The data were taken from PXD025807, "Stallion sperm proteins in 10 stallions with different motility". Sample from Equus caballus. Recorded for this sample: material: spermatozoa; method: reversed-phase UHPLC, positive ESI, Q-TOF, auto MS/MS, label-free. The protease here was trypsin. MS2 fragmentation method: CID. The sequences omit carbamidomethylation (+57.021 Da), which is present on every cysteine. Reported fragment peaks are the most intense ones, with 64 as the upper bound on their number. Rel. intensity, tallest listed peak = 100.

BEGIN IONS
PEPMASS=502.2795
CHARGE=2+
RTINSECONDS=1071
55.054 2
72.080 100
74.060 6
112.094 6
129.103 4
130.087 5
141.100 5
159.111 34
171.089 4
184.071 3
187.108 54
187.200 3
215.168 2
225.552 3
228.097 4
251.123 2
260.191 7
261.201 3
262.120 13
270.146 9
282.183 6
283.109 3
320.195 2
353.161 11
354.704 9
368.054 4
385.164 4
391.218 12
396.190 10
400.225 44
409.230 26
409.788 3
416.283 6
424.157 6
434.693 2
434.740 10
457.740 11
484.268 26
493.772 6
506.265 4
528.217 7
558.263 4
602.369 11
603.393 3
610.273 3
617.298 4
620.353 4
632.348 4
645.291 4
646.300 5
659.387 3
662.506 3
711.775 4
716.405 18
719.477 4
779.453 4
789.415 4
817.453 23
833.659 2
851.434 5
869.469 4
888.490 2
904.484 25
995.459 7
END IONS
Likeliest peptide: VSTGGWGVIK (0.99)
PTMs: none | Calculated monoisotopic mass: 1002.5498 Da | Precursor error: -5.4 ppm | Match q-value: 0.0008 | From protein: Jacalin-type lectin domain-containing protein (A0A3Q2GSZ5) | Order taken from the database: I9-K10
Peak assignments:
ion	m/z
imm(V)	72.080
b2	187.108
y8-H2O^2	400.225
a2	159.111
y8^2	409.230
y9	904.484
y8	817.453
y7	716.405
y5	602.369
b3-H2O	270.146
y2	260.191
precursor-NH3^2	493.772
imm(T)	74.060
y4	416.283
y1-NH3	130.087
y1-H2O	129.103
b7	645.291
a7	617.298
y6	659.387